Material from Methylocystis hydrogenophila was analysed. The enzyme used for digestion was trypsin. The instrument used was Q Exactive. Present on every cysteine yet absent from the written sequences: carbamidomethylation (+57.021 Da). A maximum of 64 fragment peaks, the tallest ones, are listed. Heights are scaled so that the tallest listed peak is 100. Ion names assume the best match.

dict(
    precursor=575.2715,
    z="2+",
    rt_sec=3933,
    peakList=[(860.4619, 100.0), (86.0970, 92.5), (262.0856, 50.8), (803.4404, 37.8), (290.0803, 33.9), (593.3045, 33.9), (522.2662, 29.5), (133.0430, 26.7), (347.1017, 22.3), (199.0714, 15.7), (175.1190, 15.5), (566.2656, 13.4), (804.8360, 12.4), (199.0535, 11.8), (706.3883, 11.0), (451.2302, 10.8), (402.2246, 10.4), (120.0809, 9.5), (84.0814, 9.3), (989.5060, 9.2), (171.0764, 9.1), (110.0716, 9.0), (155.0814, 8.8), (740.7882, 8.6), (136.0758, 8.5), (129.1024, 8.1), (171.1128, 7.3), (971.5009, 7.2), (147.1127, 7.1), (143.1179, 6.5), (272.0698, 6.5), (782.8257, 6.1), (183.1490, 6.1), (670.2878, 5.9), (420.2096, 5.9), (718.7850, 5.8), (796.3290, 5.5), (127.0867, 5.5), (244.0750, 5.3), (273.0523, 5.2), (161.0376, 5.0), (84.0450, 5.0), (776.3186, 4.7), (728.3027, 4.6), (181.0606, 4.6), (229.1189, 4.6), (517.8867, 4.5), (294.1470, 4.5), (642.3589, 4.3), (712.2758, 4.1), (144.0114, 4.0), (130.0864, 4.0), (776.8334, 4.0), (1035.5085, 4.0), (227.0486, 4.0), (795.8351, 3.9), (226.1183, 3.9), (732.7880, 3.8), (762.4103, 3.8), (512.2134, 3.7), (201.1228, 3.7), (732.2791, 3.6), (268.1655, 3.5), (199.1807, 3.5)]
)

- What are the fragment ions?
  175.1190 [y1]; 451.2302 [y3]; 522.2662 [y4]; 593.3045 [y5]; 706.3883 [y6]; 803.4404 [y7]; 402.2246 [y7^2]; 860.4619 [y8]; 989.5060 [y9]; 290.0803 [b2]; 347.1017 [b3]; 971.5009 [y9-H2O]; 272.0698 [b2-H2O]; 133.0430 [a1]; 262.0856 [a2]; 566.2656 [precursor-H2O^2]; 127.0867 [int. GP-CO]; 155.0814 [int. GP]; 268.1655 [int. GPL]; 84.0450 [imm(E-H2O)]; 86.0970 [imm(L/I)]; 120.0809 [imm(F)]

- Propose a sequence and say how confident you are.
  CEGPLAAFER - 0.99

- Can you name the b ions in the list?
  b2 and b3.

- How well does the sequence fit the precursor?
  Referenced to the computed m/z of 575.2715, the error is 0.0 ppm.

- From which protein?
  META domain-containing protein (EHO51_13895, A0A3G8M754, Methylocystis rosea), residues 124 to 133.